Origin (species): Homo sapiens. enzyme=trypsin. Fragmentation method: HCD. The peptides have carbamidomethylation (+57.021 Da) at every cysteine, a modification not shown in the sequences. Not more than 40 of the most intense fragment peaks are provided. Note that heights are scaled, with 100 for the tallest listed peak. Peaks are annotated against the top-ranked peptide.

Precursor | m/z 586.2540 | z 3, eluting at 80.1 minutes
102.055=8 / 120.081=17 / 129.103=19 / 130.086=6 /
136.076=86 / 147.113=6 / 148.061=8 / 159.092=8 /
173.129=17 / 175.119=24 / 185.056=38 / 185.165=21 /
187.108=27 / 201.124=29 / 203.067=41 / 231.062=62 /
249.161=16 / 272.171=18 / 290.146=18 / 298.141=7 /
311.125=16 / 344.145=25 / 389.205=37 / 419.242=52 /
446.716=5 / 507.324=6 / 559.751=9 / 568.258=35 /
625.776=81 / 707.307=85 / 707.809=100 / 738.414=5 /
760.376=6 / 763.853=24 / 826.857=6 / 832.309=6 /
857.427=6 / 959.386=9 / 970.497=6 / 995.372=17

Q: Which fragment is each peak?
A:
m/z 175.119: y1
m/z 272.171: y2
m/z 419.242: y3
m/z 389.205: y6²⁺
m/z 446.716: y7²⁺
m/z 568.258: y9²⁺
m/z 625.776: y10²⁺
m/z 707.307: y11²⁺
m/z 763.853: y12²⁺
m/z 231.062: b2
m/z 344.145: b3
m/z 760.376: y6-NH3
m/z 559.751: y9-NH3²⁺
m/z 203.067: a2
m/z 120.081: Imm-F
m/z 136.076: Imm-Y
m/z 707.809: y11²⁺ M+1

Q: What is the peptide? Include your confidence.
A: DDLYDQDDSRDFPR
Conf.: very strong, 99%

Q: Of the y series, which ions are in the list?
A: y1, y2, y3, y6, y7, y9, y10, y11 and y12.

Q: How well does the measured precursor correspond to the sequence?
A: Computed m/z 586.2518, giving +3.7 ppm error.